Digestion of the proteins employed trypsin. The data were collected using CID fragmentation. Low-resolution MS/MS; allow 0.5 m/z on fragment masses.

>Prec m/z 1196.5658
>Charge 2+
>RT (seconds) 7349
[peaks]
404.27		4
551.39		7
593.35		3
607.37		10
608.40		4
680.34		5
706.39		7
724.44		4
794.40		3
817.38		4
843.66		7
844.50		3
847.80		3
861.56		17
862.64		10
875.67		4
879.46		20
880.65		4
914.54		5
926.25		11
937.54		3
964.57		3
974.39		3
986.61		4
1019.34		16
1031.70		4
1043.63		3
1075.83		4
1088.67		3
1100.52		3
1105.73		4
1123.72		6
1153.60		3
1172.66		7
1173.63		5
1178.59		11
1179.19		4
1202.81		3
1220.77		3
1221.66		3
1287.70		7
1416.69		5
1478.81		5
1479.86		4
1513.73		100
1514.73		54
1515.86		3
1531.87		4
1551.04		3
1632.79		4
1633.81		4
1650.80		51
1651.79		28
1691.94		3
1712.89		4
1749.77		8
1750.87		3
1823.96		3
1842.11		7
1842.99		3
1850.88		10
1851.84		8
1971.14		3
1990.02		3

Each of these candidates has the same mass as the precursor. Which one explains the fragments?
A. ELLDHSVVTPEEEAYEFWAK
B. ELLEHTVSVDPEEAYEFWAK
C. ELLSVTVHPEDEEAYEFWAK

C, that is, ELLSVTVHPEDEEAYEFWAK. The number of matched b and y ions is 16 for A, 14 for B and 24 for C.

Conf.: 99%
Fragment matches: 1513.73 y12, 1514.73 y12 iso1, 1650.80 y13, 1651.79 y13 iso1, 879.46 b8, 861.56 b8-H2O, 1019.34 y17^2+, 926.25 y15^2+, 862.64 b8-H2O iso1, 1850.88 y15, 1851.84 y15 iso1, 1749.77 y14, 1172.66 y9, 1287.70 y10, 551.39 y4, 1478.81 b13, 680.34 y5, 914.54 y7, 1173.63 y9 iso1, 1416.69 y11, 875.67 y14^2+, 404.27 y3, 1105.73 b10, 880.65 b8 iso1, 1633.81 y13-NH3, 724.44 b7-H2O, 1531.87 b14-H2O, 1479.86 b13 iso1, 1712.89 b15, 1632.79 y13-H2O, 1075.83 y18^2+, 1750.87 y14 iso1, 1971.14 b17-H2O, 1220.77 b11, 1043.63 y8, 1221.66 b11 iso1, 1202.81 b11-H2O, 1823.96 b16-H2O